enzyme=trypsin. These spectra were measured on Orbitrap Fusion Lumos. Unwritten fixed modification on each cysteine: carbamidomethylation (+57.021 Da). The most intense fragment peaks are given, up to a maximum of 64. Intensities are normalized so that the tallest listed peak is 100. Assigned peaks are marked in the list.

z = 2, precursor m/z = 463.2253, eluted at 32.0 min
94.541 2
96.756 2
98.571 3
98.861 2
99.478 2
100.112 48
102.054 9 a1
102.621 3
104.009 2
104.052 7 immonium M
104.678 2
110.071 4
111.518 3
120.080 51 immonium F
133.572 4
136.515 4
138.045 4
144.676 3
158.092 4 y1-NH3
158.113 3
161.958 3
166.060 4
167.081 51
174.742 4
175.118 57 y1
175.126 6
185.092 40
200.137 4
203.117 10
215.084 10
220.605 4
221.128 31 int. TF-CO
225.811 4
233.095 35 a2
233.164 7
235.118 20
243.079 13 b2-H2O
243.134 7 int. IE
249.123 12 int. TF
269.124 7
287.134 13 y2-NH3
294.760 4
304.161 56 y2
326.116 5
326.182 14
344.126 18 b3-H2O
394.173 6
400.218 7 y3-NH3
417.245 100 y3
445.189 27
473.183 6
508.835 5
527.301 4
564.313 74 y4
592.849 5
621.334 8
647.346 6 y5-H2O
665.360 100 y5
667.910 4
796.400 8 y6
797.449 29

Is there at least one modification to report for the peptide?
No, there is none to report.

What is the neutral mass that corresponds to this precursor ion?
924.436 Da, from (m/z − 1.00728) × 2.

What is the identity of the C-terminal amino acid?
Arginine [R].

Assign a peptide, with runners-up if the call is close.
1. EMTFIER (99%)

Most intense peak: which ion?
At m/z 417.245: y3, corresponding to the last 3 residues (IER), charge 1+.